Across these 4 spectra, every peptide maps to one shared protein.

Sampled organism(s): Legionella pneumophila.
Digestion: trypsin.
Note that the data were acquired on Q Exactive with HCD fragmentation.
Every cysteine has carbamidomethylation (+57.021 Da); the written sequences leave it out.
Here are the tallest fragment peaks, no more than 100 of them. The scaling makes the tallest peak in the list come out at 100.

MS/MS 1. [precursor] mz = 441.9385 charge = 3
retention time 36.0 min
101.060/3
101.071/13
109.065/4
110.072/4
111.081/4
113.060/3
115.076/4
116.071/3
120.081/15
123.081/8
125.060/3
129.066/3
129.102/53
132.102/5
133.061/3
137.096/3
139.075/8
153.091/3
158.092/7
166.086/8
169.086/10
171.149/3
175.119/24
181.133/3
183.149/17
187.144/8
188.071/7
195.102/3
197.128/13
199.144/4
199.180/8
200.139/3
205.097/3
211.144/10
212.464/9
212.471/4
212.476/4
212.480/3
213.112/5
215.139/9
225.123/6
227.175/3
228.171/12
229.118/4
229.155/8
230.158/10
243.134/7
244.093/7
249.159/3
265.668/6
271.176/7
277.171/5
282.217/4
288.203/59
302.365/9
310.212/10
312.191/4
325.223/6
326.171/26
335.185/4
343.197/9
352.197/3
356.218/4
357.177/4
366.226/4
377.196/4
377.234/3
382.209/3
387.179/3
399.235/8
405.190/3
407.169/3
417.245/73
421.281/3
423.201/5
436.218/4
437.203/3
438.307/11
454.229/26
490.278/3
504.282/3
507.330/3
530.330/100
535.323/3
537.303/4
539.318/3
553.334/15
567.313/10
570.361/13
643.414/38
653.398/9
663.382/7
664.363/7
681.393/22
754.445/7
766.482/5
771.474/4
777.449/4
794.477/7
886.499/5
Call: KVPLDQLIELR (near certain)
Annotation: 101.07 [Imm-Q] | 158.09 [y1-NH3] | 175.12 [y1] | 197.13 [int VP] | 199.18 [int LI-CO] | 211.14 [b2-NH3] | 215.14 [int IE-CO] | 225.12 [int IE-H2O] | 227.18 [int LI] | 228.17 [b2] | 229.12 [int LD] | 243.13 [int IE] | 244.09 [int DQ] | 265.67 [y4++] | 271.18 [y2-NH3] | 277.17 [b5++] | 288.20 [y2] | 310.21 [int VPL] | 325.22 [b3] | 326.17 [int PLD] | 356.22 [int LIE] | 357.18 [int LDQ] | 377.23 [y6-H2O++] | 399.24 [y3-H2O] | 417.25 [y3] | 421.28 [b4-NH3] | 438.31 [b4] | 454.23 [int PLDQ] | 530.33 [y4] | 535.32 [b5-H2O] | 553.33 [b5] | 567.31 [int PLDQL] | 643.41 [y5] | 653.40 [a6] | 663.38 [b6-H2O] | 664.36 [b6-NH3] | 681.39 [b6] | 754.45 [y6-NH3] | 766.48 [a7] | 771.47 [y6] | 777.45 [b7-NH3] | 794.48 [b7] | 886.50 [y7]

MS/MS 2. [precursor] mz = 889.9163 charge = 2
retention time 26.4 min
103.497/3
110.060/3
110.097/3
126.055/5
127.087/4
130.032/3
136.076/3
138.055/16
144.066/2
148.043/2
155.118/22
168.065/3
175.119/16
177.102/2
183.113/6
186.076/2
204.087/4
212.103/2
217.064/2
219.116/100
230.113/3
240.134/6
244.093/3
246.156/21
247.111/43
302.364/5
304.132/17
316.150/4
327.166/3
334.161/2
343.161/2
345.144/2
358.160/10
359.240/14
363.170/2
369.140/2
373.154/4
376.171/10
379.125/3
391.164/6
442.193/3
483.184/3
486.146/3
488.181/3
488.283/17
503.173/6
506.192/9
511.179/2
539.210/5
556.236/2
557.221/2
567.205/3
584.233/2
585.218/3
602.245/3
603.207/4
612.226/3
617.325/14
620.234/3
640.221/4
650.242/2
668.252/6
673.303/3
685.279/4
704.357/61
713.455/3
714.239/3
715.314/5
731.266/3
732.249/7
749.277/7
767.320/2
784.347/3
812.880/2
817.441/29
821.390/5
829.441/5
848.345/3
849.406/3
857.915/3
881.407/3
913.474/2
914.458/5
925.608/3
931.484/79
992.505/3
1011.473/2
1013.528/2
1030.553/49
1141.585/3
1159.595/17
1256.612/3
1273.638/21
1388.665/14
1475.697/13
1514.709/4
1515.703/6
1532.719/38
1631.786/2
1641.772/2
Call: M[+15.9949]VGSDNEVNLSEEIAR (near certain)
Annotation: 175.12 [y1] | 183.11 [b2-CH4SO] | 219.12 [a2] | 240.13 [b3-CH4SO] | 244.09 [int NE] | 246.16 [y2] | 247.11 [b2] | 304.13 [b3] | 327.17 [b4-CH4SO] | 343.16 [int NEV] | 359.24 [y3] | 363.17 [a4] | 373.15 [b4-H2O] | 391.16 [b4] | 442.19 [b5-CH4SO] | 488.18 [b5-H2O] | 488.28 [y4] | 506.19 [b5] | 556.24 [b6-CH4SO] | 603.21 [b6-NH3] | 617.33 [y5] | 620.23 [b6] | 685.28 [b7-CH4SO] | 704.36 [y6] | 731.27 [b7-H2O] | 732.25 [b7-NH3] | 749.28 [b7] | 784.35 [b8-CH4SO] | 817.44 [y7] | 848.35 [b8] | 857.92 [parent-CH4SO++] | 881.41 [parent-NH3++] | 913.47 [y8-H2O] | 914.46 [y8-NH3] | 931.48 [y8] | 1011.47 [b10-CH4SO] | 1013.53 [y9-NH3] | 1030.55 [y9] | 1141.59 [y10-H2O] | 1159.60 [y10] | 1256.61 [y11-NH3] | 1273.64 [y11] | 1388.67 [y12] | 1475.70 [y13] | 1514.71 [y14-H2O] | 1515.70 [y14-NH3] | 1532.72 [y14] | 1631.79 [y15]

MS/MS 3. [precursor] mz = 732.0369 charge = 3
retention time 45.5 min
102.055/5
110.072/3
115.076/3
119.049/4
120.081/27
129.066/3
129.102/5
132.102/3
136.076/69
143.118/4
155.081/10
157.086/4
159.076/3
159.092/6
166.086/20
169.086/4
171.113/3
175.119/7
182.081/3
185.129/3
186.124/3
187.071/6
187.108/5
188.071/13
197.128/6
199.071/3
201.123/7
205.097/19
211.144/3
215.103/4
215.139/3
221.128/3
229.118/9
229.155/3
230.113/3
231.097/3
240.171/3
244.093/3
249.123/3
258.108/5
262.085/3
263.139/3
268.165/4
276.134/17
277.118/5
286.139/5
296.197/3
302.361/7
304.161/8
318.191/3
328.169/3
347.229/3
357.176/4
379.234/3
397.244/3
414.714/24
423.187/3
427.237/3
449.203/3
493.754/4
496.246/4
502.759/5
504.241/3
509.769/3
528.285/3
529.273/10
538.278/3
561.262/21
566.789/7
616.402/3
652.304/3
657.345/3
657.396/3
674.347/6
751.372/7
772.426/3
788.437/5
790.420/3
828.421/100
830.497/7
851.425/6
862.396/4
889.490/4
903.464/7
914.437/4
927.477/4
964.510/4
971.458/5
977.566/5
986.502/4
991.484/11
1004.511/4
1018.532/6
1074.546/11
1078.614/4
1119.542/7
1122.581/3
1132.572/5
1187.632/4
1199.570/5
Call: MPVVTFIDTAGAYPGIGAEER (near certain)
Annotation: 102.06 [Imm-E] | 120.08 [Imm-F] | 129.07 [int AG] | 136.08 [Imm-Y] | 143.12 [int GI-CO] | 155.08 [int PG] | 171.11 [int GI] | 175.12 [y1] | 197.13 [int PV] | 201.12 [int VT] | 221.13 [int TF-CO] | 229.12 [int ID] | 230.11 [int TAG] | 249.12 [int TF] | 258.11 [int GAE] | 268.17 [int PGI] | 296.20 [int PVV] | 304.16 [y2] | 328.17 [b3] | 397.24 [int PVVT] | 414.71 [y8++] | 427.24 [b4] | 496.25 [y9++] | 504.24 [y4] | 528.29 [b5] | 561.26 [y5] | 657.35 [b6-H2O] | 657.40 [int PVVTFI] | 674.35 [y6] | 751.37 [y15-H2O++] | 788.44 [b7] | 828.42 [y8] | 903.46 [b8] | 986.50 [b9-H2O] | 991.48 [y9] | 1004.51 [b9] | 1119.54 [y11] | 1132.57 [b11]

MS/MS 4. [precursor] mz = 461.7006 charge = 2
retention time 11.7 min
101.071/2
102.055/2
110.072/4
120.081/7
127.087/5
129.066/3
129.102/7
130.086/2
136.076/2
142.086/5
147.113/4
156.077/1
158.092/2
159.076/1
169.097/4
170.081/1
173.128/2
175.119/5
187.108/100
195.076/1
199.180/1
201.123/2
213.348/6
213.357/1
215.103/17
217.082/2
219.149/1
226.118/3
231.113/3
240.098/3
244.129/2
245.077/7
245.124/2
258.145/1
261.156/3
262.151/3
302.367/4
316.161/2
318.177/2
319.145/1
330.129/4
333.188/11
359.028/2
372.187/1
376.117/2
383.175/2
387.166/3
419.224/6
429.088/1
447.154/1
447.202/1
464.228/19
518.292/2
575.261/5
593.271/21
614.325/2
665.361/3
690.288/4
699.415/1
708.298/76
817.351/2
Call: DVDEMASR (near certain)
Annotation: 102.06 [Imm-E] | 158.09 [y1-NH3] | 159.08 [int AS] | 175.12 [y1] | 187.11 [a2] | 215.10 [b2] | 217.08 [int DE-CO] | 245.08 [int DE] | 245.12 [y2-NH3] | 262.15 [y2] | 316.16 [y3-NH3] | 330.13 [b3] | 333.19 [y3] | 376.12 [int DEM] | 447.15 [int DEMA] | 447.20 [y4-NH3] | 464.23 [y4] | 575.26 [y5-H2O] | 593.27 [y5] | 690.29 [y6-H2O] | 708.30 [y6]

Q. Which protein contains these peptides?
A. Acetyl-coenzyme A carboxylase carboxyl transferase subunit alpha (accA, Q5ZXE6).

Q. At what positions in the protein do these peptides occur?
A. MVGSDNEVNLSEEIAR (24-39), MPVVTFIDTAGAYPGIGAEER (152-172), DVDEMASR (275-282), KVPLDQLIELR (296-306).

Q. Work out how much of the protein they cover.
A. Residue count: 56 covered of 317 total (18%).